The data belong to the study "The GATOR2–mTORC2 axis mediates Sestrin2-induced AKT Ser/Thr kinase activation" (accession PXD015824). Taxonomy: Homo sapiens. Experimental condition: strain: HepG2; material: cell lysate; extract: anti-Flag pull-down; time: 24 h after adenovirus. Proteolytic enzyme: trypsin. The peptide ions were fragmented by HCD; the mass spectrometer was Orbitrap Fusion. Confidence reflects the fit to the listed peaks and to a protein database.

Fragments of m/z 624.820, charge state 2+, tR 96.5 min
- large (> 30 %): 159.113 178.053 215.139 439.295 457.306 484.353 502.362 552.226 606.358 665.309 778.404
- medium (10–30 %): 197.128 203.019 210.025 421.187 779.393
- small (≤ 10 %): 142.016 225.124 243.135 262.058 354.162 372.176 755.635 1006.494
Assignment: ELEVLLMC(+57.02)NK (very strong, 99%)
Modifications: carbamidomethylation on C8
Theoretical neutral mass: 1247.6254 Da
Share of listed intensity explained: 32%
Bond coverage: 6 of 9
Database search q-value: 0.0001
Protein: Large ribosomal subunit protein eL32 (RPL32, P62910)
Protein positions: 84-93
Protein's organism: Homo sapiens
Observed mass: 1247.625 Da
Order not fixed by the main ion series: E1-L2, C8-K10
Matched peaks: {"a2": 215.139, "b2-H2O": 225.124, "b2": 243.135, "b3-H2O": 354.162, "b3": 372.176, "y3": 421.187, "y4": 552.226, "y5": 665.309, "y6": 778.404, "y8": 1006.494}